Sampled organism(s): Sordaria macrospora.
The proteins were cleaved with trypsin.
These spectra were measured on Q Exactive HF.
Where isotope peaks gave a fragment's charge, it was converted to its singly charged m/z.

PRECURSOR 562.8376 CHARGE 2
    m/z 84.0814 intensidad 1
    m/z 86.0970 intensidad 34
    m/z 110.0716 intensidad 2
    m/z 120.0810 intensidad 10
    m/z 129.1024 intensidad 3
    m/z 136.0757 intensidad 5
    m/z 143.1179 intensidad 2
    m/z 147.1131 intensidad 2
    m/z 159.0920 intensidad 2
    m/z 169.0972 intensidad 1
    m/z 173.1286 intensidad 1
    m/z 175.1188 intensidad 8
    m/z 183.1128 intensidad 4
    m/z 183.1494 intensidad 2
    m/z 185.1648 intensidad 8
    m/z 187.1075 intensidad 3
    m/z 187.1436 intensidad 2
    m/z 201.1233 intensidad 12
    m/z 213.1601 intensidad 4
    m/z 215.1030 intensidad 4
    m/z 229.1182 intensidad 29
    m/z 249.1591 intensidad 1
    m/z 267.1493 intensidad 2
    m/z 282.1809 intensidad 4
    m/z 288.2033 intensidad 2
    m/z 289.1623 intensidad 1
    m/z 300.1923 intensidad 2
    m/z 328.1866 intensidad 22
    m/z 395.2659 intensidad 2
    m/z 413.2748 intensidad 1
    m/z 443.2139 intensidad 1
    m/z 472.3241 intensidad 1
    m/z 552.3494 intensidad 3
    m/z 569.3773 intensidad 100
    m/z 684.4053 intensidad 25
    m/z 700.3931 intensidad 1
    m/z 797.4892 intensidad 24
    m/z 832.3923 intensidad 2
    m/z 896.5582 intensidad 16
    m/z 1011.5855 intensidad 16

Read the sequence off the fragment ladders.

In neutral form, the 2+ precursor at m/z 562.8376 has a mass of 1123.661 Da.

y ions read from the C-terminal end; the starting point is water plus a proton (19.018):
y1 175.1188: +156.1010 = R
y2 288.2033: +113.0845 = L/I
y4 472.3241: +184.1208 = a gap, perhaps A + L/I
y5 569.3773: +97.0532 = P
y6 684.4053: +115.0280 = D
y7 797.4892: +113.0839 = L/I
y8 896.5582: +99.0690 = V
y9 1011.5855: +115.0273 = D
Mass difference, last y ion to MH+: 113.08 = L/I

The b-ion series, read from the N-terminus, with a start of 1.007 (one proton):
b2 229.1182: +228.1109 = a gap, perhaps D + L/I, or E + V, or M + P
b3 328.1866: +99.0684 = V

Combined: LDVLDP<184.1208>LR. These steps give only the mass of each gap. Any L could be I.

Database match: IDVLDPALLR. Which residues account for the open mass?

Gap 184.1208 -> AL (184.121)
The whole peptide comes to 1123.660 Da, against 1123.661 measured.

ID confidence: almost certain
Peak annotations:
569.3773  y_5
86.0970  immonium L/I
229.1182  b_2
684.4053  y_6
797.4892  y_7
328.1866  b_3
1011.5855  y_9
896.5582  y_8
201.1233  a_2
185.1648  VL-CO internal
175.1188  y_1
213.1601  VL internal
282.1809  PAL internal
215.1030  DV internal
552.3494  y_5-NH3
187.1075  DV-CO internal
395.2659  PALL internal
300.1923  a_3
288.2033  y_2
443.2139  DVLD internal
472.3241  y_4
169.0972  PA internal